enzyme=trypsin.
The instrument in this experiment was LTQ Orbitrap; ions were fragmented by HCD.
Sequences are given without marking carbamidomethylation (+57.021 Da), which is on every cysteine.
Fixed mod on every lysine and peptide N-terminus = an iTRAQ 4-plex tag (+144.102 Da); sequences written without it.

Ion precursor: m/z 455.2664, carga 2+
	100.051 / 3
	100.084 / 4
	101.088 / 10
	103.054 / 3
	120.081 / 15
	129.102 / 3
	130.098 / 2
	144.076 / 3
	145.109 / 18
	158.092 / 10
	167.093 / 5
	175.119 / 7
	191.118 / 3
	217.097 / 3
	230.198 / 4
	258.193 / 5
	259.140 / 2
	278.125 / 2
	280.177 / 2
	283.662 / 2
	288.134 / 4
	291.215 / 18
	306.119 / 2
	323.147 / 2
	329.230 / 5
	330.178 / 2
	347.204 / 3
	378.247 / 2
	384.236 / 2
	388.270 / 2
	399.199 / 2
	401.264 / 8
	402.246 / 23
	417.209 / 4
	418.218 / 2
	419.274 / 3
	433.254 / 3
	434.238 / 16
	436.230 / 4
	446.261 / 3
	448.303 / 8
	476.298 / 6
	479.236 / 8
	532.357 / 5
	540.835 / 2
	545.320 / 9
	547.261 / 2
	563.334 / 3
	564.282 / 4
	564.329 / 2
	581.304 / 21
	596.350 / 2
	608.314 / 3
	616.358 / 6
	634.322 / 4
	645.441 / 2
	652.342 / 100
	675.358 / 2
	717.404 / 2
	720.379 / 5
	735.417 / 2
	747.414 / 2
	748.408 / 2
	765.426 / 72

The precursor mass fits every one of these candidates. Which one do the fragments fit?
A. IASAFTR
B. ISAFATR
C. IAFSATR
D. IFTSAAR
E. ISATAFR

(C)
b and y ions matched in the spectrum: 6 for A, 6 for B, 10 for C, 4 for D and 4 for E.

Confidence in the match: near certain
Fragment ions: 120.081 -> F immonium, 145.109 -> tag ion, 158.092 -> y1-NH3, 175.119 -> y1, 230.198 -> a1, 258.193 -> b1, 259.140 -> y2-NH3, 329.230 -> b2, 330.178 -> y3-NH3, 347.204 -> y3, 417.209 -> y4-NH3, 434.238 -> y4, 446.261 -> p-H2O^2+, 448.303 -> a3, 476.298 -> b3, 545.320 -> b4-H2O, 563.334 -> b4, 564.282 -> y5-NH3, 581.304 -> y5, 616.358 -> b5-H2O, 634.322 -> y6-H2O, 652.342 -> y6, 717.404 -> b6-H2O, 735.417 -> b6